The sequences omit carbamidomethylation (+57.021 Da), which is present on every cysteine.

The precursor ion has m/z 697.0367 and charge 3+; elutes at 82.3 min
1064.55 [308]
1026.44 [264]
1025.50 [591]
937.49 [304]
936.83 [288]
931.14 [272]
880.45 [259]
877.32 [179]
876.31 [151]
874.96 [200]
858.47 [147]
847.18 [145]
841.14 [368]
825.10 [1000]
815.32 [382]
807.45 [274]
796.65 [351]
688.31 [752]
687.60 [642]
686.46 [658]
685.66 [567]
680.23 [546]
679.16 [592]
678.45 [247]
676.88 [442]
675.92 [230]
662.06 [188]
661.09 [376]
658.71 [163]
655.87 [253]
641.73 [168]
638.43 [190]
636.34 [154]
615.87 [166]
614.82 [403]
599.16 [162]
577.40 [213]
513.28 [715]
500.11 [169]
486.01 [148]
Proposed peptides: {"LDLVGPIVEQPEYNLFSR": "90%"}
PTMs: none | Formula: C96H149N23O29 | Monoisotopic mass: 2088.0892 Da | Mass error: -0.4 ppm | Measured neutral mass: 2088.088 Da | Order not fixed by the main ion series: L1-D2, L3-V4, P6-V8, E9-Q10, P11-Y13, N14-L15, F16-R18
Annotation: y8(2+) (513.28), y9(2+) or b6-H2O (577.40), y5 (636.34), y10(2+) (641.73), y13(2+) (796.65), b8 (807.45), y14(2+) (825.10), b15(2+) (841.14), y16(2+) (931.14), y8 (1025.50), y8 M+1 (1026.44), b10 (1064.55)

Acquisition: The protease used was trypsin. The fragments were produced by CID. Fragment m/z values are accurate only to about 0.5.